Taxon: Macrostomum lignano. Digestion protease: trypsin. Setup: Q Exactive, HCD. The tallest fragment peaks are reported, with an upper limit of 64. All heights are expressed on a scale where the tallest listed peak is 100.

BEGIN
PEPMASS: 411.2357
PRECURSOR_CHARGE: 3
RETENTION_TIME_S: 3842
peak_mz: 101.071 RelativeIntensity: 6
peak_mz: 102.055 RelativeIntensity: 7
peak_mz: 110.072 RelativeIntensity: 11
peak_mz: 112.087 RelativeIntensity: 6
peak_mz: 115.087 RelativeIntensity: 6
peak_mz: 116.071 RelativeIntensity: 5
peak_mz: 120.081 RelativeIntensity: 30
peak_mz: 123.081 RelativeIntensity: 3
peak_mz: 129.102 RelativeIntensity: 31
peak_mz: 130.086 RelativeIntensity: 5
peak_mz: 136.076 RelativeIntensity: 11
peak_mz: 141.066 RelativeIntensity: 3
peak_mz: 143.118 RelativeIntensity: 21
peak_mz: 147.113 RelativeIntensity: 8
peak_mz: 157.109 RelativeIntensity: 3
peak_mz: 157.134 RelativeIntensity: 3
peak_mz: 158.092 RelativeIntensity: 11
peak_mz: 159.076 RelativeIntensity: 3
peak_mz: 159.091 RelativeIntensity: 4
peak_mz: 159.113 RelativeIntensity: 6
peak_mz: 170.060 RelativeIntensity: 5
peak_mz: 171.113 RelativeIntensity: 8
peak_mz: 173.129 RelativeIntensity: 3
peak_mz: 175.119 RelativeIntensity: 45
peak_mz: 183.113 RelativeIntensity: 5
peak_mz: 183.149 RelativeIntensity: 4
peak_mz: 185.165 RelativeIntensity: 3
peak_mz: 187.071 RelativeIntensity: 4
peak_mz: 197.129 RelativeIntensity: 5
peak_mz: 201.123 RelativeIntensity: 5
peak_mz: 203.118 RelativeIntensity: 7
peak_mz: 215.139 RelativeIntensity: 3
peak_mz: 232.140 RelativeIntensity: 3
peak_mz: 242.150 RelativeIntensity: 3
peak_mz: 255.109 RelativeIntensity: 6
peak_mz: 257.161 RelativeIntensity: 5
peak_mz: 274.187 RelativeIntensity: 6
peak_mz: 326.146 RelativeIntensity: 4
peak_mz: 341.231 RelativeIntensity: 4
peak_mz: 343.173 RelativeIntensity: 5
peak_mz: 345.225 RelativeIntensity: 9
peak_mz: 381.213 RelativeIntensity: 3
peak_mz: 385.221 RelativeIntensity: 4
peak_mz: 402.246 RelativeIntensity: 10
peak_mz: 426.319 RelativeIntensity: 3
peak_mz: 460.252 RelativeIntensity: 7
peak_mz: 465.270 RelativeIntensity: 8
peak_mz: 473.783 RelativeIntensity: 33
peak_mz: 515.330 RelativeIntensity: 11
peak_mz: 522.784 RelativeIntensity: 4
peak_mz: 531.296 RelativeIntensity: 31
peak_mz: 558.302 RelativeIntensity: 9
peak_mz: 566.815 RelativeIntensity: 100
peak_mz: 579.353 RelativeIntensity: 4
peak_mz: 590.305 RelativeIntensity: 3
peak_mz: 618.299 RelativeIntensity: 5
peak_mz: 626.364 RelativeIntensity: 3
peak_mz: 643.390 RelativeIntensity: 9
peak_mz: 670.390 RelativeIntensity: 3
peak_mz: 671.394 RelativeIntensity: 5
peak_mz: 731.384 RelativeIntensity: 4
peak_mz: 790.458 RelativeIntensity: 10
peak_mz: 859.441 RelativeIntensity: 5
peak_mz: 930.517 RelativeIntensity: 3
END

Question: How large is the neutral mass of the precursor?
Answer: Multiplying (m/z − 1.00728) by 3 gives a neutral mass of 1230.685 Da.

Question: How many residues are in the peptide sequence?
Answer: The peptide is 10 residues long.

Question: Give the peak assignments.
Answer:
101.071 imm Q
112.087 imm R-NH3
120.081 imm F
143.118 a_2
157.109 y_1-H2O
158.092 y_1-NH3
159.076 internal-AD-CO
171.113 b_2
175.119 y_1
187.071 internal-AD
242.150 internal-QL
257.161 y_2-NH3
274.187 y_2
343.173 internal-ADR
385.221 y_3-NH3
402.246 y_3
465.270 y_7-NH3++
473.783 y_7++
515.330 y_4
522.784 y_8-NH3++
531.296 y_8++
558.302 y_9-NH3++
566.815 y_9++
626.364 y_5-NH3
643.390 y_5
790.458 y_6

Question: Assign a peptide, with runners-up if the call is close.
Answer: VADRFQLQVR, probability 99%
Apparently also in the isolation window: RLAISEVDLGR, charge 3, m/z 410.24; its peaks: y_2 232.140, b_3 341.231, y_3 345.225, y_4 460.252, b_6 670.390